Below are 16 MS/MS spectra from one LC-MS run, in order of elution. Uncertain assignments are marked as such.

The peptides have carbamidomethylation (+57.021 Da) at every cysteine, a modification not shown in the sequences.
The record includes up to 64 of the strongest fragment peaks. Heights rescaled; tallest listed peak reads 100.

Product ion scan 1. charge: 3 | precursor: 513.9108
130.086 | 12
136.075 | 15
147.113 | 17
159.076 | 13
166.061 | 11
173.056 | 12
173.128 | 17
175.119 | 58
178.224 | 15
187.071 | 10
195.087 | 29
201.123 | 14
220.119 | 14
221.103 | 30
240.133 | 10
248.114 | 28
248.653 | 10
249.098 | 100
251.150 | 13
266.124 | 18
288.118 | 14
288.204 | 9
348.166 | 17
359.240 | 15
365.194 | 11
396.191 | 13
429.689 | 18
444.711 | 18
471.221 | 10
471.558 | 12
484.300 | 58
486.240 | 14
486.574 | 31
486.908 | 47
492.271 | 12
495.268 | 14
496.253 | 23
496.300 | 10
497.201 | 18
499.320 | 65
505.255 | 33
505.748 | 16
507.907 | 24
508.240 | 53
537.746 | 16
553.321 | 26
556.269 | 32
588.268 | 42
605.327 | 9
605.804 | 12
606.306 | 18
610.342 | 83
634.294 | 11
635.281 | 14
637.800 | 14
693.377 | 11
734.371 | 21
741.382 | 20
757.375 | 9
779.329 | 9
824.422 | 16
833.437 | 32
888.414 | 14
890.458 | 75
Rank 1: QHVTGEM(+15.99)MGGHAIR (0.50) or QHVTGEMM(+15.99)GGHAIR (0.50)
The peaks do not settle the modification site.
Peak annotations under the best match: y1 (175.119); y2 (288.204); y3 (359.240); y4 (496.300); y4++ (248.653); y5 (553.321); y6 (610.342); y7 (741.382); y8 (888.414); y8++ (444.711); y10++ (537.746); y11++ (588.268); y12++ (637.800); y13+++ (471.221); b2 (266.124); b3 (365.194); y8-CH4SO (824.422); y10-CH4SO++ (505.748); y11-CH4SO++ (556.269); y12-CH4SO++ (605.804); b2-H2O (248.114); b2-NH3 (249.098); b3-NH3 (348.166); b5-H2O (505.255); b6-H2O (634.294); b6-NH3 (635.281); prec-H2O+++ (507.907); prec-NH3+++ (508.240); internal-TG (159.076); internal-VT-CO (173.128); internal-GE (187.071); internal-GH (195.087); internal-VT (201.123); internal-TGE (288.118); y13+++ isotope (471.558); y12-CH4SO++ isotope (606.306)

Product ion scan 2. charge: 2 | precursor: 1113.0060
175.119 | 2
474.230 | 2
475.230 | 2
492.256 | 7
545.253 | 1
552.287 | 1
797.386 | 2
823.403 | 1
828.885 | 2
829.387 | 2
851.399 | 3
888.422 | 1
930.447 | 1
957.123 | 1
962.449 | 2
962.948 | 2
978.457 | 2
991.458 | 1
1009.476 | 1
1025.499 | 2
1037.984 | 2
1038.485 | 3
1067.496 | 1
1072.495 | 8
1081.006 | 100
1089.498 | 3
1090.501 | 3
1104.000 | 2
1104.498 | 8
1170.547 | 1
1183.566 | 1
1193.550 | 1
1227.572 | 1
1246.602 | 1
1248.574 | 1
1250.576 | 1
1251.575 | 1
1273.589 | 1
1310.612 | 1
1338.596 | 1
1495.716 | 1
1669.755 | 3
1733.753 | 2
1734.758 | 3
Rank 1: RGPP(+15.99)GAP(+15.99)GEM(+15.99)GPQGPP(+15.99)GEP(+15.99)GFR (0.35)
Peak annotations: y1 (175.119); y4 (492.256); y8 (888.422); y11 (1170.547); y12 (1227.572); b6 (552.287); b9 (851.399); b18 (1733.753); y4-NH3 (475.230); y13-CH4SO (1310.612); b11-CH4SO (991.458); b14-CH4SO (1273.589); b18-CH4SO (1669.755); a9 (823.403); prec-CH4SO++ (1081.006); prec-H2O++ (1104.000); prec-NH3++ (1104.498); b18 isotope (1734.758)

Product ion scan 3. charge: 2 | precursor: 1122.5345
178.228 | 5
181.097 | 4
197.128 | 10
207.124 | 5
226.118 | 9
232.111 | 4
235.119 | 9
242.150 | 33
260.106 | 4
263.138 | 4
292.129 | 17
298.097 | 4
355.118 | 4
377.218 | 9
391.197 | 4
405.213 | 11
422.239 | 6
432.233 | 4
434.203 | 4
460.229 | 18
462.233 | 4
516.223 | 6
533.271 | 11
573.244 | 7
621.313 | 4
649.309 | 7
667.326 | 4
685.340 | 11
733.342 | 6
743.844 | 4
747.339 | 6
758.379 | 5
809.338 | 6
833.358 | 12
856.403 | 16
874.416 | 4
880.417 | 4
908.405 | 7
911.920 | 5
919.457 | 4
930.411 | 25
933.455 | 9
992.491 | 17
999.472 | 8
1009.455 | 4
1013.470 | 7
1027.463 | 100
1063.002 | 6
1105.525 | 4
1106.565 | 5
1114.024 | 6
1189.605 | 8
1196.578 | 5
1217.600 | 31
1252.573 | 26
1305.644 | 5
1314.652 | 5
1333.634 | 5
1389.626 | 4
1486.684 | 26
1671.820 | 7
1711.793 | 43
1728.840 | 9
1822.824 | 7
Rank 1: AAVYQPQPHPQPPPYGHCVT (0.99)
Peak annotations: y4 (516.223); y5 (573.244); y7 (833.358); y8 (930.411); y9 (1027.463); y11 (1252.573); y12 (1389.626); y13 (1486.684); y13++ (743.844); y15 (1711.793); y15++ (856.403); b3 (242.150); b4 (405.213); b5 (533.271); b7 (758.379); b9 (992.491); b11 (1217.600); b12 (1314.652); b15 (1671.820); b16 (1728.840); b17++ (933.455); b18++ (1013.470); b19++ (1063.002); y9-H2O (1009.455); y16-NH3 (1822.824); y16-NH3++ (911.920); a4 (377.218); a11 (1189.605); prec-NH3++ (1114.024); internal-PH-CO (207.124); internal-QP (226.118); internal-CV-CO (232.111); internal-PH (235.119); internal-CV (260.106); internal-VY (263.138); internal-YQ (292.129); internal-HC (298.097); internal-GHC (355.118); internal-VYQ (391.197); internal-PQPH (460.229); internal-AVYQ (462.233); internal-PPPYGH (649.309); internal-PQPHPQ (685.340)

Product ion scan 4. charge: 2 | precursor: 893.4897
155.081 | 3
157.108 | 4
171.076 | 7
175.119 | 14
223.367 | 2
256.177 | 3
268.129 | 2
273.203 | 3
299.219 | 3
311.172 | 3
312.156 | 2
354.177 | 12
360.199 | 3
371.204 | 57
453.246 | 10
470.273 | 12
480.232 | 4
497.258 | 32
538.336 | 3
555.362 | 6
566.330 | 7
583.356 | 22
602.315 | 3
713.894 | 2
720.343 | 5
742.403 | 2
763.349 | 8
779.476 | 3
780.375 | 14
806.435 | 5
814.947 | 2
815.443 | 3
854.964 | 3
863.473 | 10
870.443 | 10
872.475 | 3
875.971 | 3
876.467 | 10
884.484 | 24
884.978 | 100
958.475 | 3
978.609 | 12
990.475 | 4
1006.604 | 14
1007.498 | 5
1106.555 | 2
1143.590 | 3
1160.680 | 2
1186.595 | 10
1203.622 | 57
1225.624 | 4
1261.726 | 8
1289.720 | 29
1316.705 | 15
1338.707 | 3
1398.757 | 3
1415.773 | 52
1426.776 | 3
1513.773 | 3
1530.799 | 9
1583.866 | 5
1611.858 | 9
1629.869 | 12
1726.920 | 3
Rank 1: RVDVIPVNLPGEHGQR (0.99)
Peak annotations: y1 (175.119); y3 (360.199); y4 (497.258); y7 (780.375); y9 (1007.498); y11 (1203.622); y11++ (602.315); y12 (1316.705); y13 (1415.773); y14 (1530.799); y15 (1629.869); y15++ (815.443); b2 (256.177); b3 (371.204); b4 (470.273); b5 (583.356); b7 (779.476); b9 (1006.604); b11 (1160.680); b12 (1289.720); b13 (1426.776); b13++ (713.894); b14++ (742.403); b15 (1611.858); b15++ (806.435); y1-H2O (157.108); y4-NH3 (480.232); y7-NH3 (763.349); y9-NH3 (990.475); y11-NH3 (1186.595); y13-NH3 (1398.757); y14-NH3 (1513.773); b3-NH3 (354.177); b4-NH3 (453.246); b5-NH3 (566.330); a5 (555.362); a9 (978.609); a12 (1261.726); a15 (1583.866); prec-H2O++ (884.484); prec-NH3++ (884.978); internal-PG (155.081); internal-PVN (311.172)

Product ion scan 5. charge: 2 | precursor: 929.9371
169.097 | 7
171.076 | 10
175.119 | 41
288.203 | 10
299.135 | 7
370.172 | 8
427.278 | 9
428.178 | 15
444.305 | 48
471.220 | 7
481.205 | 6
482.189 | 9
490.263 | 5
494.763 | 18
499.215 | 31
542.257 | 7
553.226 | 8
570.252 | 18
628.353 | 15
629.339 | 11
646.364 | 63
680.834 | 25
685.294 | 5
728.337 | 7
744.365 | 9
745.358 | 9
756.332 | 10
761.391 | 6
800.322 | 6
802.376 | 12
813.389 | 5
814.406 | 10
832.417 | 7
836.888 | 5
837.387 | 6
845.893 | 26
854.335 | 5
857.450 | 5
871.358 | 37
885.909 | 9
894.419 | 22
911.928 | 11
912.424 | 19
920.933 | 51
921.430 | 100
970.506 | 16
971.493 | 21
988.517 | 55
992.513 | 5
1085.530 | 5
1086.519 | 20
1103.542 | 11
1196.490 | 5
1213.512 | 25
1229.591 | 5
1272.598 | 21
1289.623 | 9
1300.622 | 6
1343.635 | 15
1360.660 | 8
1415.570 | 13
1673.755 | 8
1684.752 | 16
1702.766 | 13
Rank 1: APSNEAWDNLDSDIRR (0.99)
Peak annotations: y1 (175.119); y3 (444.305); y5 (646.364); y6 (761.391); y8 (988.517); y8++ (494.763); y9 (1103.542); y10 (1289.623); y11 (1360.660); y11++ (680.834); y12++ (745.358); y13++ (802.376); y14++ (845.893); y15++ (894.419); b2 (169.097); b4 (370.172); b5 (499.215); b6 (570.252); b7 (756.332); b8 (871.358); b11 (1213.512); b13 (1415.570); b15 (1684.752); y3-NH3 (427.278); y5-H2O (628.353); y5-NH3 (629.339); y6-NH3 (744.365); y7-NH3 (857.450); y8-H2O (970.506); y8-NH3 (971.493); y9-H2O (1085.530); y9-NH3 (1086.519); y10-NH3 (1272.598); y11-NH3 (1343.635); y14-NH3 (1673.755); y14-H2O++ (836.888); y14-NH3++ (837.387); y15-NH3++ (885.909); b5-H2O (481.205); b5-NH3 (482.189); b6-NH3 (553.226); b8-NH3 (854.335); b11-NH3 (1196.490); a5 (471.220); a6 (542.257); a7 (728.337); prec-H2O++ (920.933); prec-NH3++ (921.430); internal-PSN (299.135); internal-PSNE (428.178); internal-PSNEAW (685.294)

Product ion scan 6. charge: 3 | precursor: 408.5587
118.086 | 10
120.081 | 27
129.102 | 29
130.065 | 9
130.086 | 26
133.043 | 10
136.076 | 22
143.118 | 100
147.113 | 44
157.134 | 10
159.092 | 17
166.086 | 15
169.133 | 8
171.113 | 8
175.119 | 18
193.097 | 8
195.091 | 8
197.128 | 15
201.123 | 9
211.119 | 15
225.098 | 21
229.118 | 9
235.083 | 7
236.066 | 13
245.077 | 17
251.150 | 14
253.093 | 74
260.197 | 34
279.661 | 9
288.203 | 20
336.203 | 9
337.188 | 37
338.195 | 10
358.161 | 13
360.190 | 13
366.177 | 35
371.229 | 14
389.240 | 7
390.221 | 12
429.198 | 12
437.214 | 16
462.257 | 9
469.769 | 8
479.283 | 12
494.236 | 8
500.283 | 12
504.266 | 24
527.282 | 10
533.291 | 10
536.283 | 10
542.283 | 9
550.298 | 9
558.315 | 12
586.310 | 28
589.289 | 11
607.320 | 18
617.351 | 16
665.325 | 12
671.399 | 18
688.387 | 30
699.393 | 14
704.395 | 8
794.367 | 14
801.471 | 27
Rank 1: GIDHLALDEIK (0.99)
Peak annotations: y1 (147.113); y2 (260.197); y3 (389.240); y4 (504.266); y5 (617.351); y6 (688.387); y7 (801.471); y8++ (469.769); y9++ (527.282); b2 (171.113); b5 (536.283); b6 (607.320); y1-H2O (129.102); y1-NH3 (130.086); y3-H2O (371.229); a2 (143.118); internal-LDE (358.161); internal-IDH (366.177); internal-ALDE (429.198); internal-DHLA (437.214)

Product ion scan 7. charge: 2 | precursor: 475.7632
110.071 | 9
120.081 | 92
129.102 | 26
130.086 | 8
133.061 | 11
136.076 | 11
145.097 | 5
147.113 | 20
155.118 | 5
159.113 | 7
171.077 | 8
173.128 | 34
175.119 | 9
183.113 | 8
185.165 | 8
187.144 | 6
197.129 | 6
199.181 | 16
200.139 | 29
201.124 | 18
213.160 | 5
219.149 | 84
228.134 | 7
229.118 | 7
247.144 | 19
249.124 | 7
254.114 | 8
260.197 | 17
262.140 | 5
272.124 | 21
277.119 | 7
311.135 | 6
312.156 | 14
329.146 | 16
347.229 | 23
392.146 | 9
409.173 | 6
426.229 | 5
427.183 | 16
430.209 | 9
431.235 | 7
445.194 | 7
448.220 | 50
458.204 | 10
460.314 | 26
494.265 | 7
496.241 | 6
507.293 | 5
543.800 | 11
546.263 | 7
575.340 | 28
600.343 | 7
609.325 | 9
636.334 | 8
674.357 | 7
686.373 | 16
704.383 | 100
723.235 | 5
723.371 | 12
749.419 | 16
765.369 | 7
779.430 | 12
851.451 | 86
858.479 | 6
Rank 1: VFEDLSLK (0.99)
Peak annotations: y1 (147.113); y2 (260.197); y3 (347.229); y4 (460.314); y5 (575.340); y6 (704.383); y7 (851.451); y7++ (426.229); b2 (247.144); y1-H2O (129.102); y1-NH3 (130.086); y6-H2O (686.373); a2 (219.149); internal-LS-CO (173.128); internal-LS-H2O (183.113); internal-LS (201.124); internal-DL (229.118); internal-FE-CO (249.124); internal-FE (277.119); internal-FED (392.146); internal-EDLS (445.194); F immonium (120.081)

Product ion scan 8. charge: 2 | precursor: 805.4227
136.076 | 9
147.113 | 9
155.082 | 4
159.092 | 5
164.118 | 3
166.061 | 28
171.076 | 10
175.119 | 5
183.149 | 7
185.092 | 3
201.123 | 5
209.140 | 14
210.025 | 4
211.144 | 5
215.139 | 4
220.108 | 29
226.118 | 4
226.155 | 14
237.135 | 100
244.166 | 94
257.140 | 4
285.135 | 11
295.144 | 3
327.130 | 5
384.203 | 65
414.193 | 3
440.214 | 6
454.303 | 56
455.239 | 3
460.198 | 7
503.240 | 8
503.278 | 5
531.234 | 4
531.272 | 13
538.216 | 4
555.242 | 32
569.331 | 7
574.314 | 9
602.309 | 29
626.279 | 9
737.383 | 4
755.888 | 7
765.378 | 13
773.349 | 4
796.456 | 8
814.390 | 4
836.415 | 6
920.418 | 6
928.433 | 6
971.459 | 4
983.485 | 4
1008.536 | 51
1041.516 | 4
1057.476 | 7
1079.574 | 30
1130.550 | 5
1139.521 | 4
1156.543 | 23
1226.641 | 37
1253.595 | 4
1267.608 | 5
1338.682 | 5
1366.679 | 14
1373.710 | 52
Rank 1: VHFFAPDNLDPIPK (0.99)
Peak annotations: y1 (147.113); y2 (244.166); y4 (454.303); y5 (569.331); y7 (796.456); y9 (1008.536); y10 (1079.574); y11 (1226.641); y12 (1373.710); y13++ (755.888); b2 (237.135); b3 (384.203); b4 (531.272); b5 (602.309); b7 (814.390); b8 (928.433); b9 (1041.516); b10 (1156.543); b11 (1253.595); b12 (1366.679); y2-H2O (226.155); b10-NH3 (1139.521); a2 (209.140); a4 (503.278); a5 (574.314); a12 (1338.682); internal-PI-CO (183.149); internal-PI (211.144); internal-HF-CO (257.140); internal-HF (285.135); internal-FF (295.144); internal-PDN (327.130); internal-PDNL (440.214); internal-HFFA (503.240); internal-PDNLD (555.242)

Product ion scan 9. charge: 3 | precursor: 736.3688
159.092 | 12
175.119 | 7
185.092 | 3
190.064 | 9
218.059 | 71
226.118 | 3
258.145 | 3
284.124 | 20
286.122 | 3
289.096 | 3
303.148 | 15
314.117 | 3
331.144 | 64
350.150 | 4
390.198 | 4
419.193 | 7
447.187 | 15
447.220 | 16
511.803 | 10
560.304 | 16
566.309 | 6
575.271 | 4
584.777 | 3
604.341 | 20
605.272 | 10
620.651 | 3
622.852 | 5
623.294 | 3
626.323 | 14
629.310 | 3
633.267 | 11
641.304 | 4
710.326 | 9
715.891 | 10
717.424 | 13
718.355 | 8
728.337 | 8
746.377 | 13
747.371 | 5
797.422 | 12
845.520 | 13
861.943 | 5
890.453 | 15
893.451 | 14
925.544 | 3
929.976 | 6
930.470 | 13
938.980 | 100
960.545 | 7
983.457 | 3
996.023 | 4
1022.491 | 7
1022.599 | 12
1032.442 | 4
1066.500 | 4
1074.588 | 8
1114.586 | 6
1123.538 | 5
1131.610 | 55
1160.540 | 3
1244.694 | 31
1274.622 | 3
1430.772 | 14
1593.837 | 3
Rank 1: CGLPGEYWLGNDKISQLTR (0.99)
Peak annotations: y1 (175.119); y5 (604.341); y6 (717.424); y7 (845.520); y8 (960.545); y9 (1074.588); y10 (1131.610); y10++ (566.309); y11 (1244.694); y11++ (622.852); y12 (1430.772); y12++ (715.891); y13 (1593.837); y13++ (797.422); y14++ (861.943); y15++ (890.453); y16++ (938.980); y16+++ (626.323); b2 (218.059); b3 (331.144); y10-NH3 (1114.586); y16-H2O++ (929.976); y16-NH3++ (930.470); a2 (190.064); a3 (303.148); internal-PGE (284.124); internal-YW (350.150); internal-PGEY (447.187); internal-PGEYW (633.267); W immonium (159.092)

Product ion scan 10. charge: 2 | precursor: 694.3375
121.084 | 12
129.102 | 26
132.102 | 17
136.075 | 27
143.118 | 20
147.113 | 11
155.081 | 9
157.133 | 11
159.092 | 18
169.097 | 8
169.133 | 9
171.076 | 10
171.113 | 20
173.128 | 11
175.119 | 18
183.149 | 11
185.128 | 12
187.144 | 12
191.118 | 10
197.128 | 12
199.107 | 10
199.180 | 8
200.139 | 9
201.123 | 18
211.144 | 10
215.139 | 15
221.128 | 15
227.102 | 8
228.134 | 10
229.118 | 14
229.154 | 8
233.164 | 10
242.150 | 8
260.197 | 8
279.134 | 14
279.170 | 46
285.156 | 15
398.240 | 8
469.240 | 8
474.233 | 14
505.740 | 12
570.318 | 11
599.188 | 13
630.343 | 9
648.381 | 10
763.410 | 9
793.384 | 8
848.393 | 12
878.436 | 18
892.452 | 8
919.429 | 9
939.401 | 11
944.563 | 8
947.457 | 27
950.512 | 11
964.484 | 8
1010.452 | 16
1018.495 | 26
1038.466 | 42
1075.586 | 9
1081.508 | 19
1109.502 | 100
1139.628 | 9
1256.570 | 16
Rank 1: VANILHDDCAFL (0.99)
Peak annotations: y1 (132.102); y2 (279.170); b2 (171.113); b3 (285.156); b4 (398.240); b6 (648.381); b7 (763.410); b8 (878.436); b9 (1038.466); b10 (1109.502); b11 (1256.570); a2 (143.118); a10 (1081.508)

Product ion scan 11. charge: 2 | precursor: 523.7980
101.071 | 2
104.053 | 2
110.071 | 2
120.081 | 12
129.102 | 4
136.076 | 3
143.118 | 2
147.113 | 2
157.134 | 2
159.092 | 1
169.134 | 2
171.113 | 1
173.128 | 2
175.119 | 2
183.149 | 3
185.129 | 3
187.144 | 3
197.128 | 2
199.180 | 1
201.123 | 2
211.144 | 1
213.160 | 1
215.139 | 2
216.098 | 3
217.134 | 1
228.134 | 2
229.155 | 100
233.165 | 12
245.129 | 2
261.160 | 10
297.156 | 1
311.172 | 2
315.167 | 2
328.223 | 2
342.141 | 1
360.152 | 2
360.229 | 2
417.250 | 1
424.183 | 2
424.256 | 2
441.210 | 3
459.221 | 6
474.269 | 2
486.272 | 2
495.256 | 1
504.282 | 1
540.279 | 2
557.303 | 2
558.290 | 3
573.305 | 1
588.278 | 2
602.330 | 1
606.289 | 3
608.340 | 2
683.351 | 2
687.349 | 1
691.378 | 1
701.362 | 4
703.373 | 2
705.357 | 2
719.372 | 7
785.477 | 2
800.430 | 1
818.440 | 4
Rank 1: IFVGSSQVPI (0.99)
Peak annotations: y2 (229.155); y3 (328.223); b2 (261.160); b3 (360.229); b4 (417.250); b5 (504.282); b7 (719.372); b8 (818.440); y2-H2O (211.144); b5-H2O (486.272); b6-H2O (573.305); b7-H2O (701.362); b8-H2O (800.430); a2 (233.165); a7 (691.378); internal-VP-CO (169.134); internal-VP (197.128); internal-SQ (216.098); internal-QV (228.134); internal-SQV-H2O (297.156); internal-SQV (315.167); internal-GSSQ (360.152); Q immonium (101.071); F immonium (120.081)

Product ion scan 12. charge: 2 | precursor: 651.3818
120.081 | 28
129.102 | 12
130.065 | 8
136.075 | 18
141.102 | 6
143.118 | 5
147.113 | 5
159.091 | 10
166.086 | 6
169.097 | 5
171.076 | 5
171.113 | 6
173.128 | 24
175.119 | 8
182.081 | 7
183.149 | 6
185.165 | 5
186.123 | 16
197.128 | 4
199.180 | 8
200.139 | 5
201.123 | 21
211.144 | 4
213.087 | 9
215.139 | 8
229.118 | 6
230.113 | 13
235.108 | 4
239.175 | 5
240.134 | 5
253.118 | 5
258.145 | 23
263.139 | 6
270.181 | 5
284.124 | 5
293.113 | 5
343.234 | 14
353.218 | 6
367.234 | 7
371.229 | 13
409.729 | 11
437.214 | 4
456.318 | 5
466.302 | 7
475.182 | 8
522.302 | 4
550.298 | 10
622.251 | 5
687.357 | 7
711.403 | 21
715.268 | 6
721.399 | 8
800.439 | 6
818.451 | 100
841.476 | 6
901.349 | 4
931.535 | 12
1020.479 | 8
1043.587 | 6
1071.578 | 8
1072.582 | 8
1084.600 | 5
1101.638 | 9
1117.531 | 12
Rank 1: TVGLLPPQNIHI (0.90)
Peak annotations: y6 (721.399); y7 (818.451); y7++ (409.729); y8 (931.535); y10 (1101.638); b2 (201.123); b3 (258.145); b4 (371.229); b3-H2O (240.134); b4-H2O (353.218); b5-H2O (466.302); a2 (173.128); a4 (343.234); internal-VGL (270.181); internal-PPQN (437.214); internal-PPQNI (550.298); internal-PPQNIH (687.357)

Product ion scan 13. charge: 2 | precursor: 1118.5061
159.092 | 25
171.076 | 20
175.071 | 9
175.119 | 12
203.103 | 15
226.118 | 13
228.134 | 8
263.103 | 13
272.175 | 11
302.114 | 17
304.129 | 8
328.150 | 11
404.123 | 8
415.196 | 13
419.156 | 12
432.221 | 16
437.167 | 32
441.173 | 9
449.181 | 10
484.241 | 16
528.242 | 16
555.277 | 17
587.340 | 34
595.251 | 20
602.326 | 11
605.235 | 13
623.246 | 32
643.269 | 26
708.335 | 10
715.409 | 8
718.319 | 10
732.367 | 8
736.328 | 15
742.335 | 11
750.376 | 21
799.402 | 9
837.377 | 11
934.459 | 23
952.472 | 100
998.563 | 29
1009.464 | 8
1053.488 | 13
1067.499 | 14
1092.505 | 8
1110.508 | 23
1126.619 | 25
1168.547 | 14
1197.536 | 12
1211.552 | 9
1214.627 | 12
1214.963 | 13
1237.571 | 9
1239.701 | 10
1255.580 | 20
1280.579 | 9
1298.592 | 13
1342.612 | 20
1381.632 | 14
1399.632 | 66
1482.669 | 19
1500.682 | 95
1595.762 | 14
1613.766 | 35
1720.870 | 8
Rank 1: SSFDWLTGSSTDPLVDHTSPS (0.99)
Peak annotations: y2 (203.103); y5 (528.242); y6 (643.269); y7 (742.335); y9 (952.472); y10 (1067.499); y11 (1168.547); y12 (1255.580); y13 (1342.612); y14 (1399.632); y15 (1500.682); y16 (1613.766); b2 (175.071); b4 (437.167); b5 (623.246); b6 (736.328); b7 (837.377); y9-H2O (934.459); y12-H2O (1237.571); y14-H2O (1381.632); y15-H2O (1482.669); y16-H2O (1595.762); b3-H2O (304.129); b4-H2O (419.156); b5-H2O (605.235); b6-H2O (718.319); a5 (595.251); a6 (708.335); internal-FD (263.103); internal-DW (302.114); internal-DWL (415.196); internal-DHTS (441.173); internal-FDW (449.181); W immonium (159.092)

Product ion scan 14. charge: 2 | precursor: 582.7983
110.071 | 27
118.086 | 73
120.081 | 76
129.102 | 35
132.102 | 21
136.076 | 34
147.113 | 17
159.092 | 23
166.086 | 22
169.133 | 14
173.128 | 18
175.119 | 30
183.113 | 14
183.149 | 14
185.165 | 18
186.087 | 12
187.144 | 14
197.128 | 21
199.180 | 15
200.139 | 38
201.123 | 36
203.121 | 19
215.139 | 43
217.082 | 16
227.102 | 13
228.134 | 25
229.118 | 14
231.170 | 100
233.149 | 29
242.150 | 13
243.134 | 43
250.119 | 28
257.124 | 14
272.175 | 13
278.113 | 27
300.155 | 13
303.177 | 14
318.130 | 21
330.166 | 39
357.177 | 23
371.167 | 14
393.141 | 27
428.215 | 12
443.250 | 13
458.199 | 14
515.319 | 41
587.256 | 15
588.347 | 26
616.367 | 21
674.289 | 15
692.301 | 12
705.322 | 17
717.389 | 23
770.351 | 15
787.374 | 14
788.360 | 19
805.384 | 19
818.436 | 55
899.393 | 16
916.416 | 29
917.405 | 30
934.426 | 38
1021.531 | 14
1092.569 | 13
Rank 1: AGQNSFSLELV (0.99)
Peak annotations: y1 (118.086); y2 (231.170); b3 (257.124); b4 (371.167); b5 (458.199); b7 (692.301); b8 (805.384); b9 (934.426); b6-H2O (587.256); b7-H2O (674.289); b8-H2O (787.374); b8-NH3 (788.360); b9-H2O (916.416); b9-NH3 (917.405); internal-SLE (330.166); internal-SLEL (443.250); F immonium (120.081)

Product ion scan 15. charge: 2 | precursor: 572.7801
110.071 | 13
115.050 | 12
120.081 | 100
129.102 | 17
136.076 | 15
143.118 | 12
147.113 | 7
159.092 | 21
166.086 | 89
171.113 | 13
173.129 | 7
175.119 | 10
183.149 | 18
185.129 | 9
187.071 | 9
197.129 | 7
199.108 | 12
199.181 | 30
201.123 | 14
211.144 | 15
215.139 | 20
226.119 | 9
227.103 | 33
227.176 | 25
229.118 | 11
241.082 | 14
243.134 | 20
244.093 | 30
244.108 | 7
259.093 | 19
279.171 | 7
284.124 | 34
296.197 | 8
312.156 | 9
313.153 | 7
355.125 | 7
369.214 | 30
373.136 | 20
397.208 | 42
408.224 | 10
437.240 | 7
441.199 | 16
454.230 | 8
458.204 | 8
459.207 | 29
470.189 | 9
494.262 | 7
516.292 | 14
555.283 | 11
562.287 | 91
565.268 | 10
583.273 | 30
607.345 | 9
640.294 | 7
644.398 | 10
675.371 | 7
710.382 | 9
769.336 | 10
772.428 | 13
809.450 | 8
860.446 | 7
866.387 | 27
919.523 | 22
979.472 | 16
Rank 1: GGEEPLPEGLF (0.99)
Peak annotations: y1 (166.086); y2 (279.171); y5 (562.287); y6 (675.371); y7 (772.428); b2 (115.050); b3 (244.093); b4 (373.136); b5 (470.189); b6 (583.273); b9 (866.387); b10 (979.472); b4-H2O (355.125); b6-H2O (565.268); internal-PEG (284.124); internal-LPEG (397.208); internal-EPLP (437.240); internal-PLPEG (494.262); internal-PLPEGL (607.345); F immonium (120.081)

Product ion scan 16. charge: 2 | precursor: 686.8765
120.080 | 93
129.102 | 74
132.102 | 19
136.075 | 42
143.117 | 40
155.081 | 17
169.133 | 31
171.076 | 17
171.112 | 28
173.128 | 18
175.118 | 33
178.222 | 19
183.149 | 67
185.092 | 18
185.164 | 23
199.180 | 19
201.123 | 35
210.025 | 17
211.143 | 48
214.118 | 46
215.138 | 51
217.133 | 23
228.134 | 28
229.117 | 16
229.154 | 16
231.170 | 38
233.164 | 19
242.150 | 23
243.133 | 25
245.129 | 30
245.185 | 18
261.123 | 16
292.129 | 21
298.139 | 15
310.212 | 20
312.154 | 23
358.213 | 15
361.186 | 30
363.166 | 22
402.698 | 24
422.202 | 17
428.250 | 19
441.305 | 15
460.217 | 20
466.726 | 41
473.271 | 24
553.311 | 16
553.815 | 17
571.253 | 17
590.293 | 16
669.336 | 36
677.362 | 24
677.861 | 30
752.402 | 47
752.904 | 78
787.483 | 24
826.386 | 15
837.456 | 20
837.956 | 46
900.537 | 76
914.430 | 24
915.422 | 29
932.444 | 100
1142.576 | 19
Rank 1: LSGGIDFNQPLVI (0.85)
Peak annotations: y1 (132.102); y2 (231.170); y4 (441.305); b2 (201.123); b5 (428.250); b9 (932.444); b11 (1142.576); b9-H2O (914.430); b9-NH3 (915.422); a2 (173.128); internal-GGI (228.134); internal-PLV (310.212); F immonium (120.080)

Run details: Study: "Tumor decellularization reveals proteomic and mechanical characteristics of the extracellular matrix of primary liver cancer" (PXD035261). The sample was sourced from Homo sapiens. The sample was digested using trypsin. Which instrument and fragmentation? Orbitrap Fusion Lumos and HCD.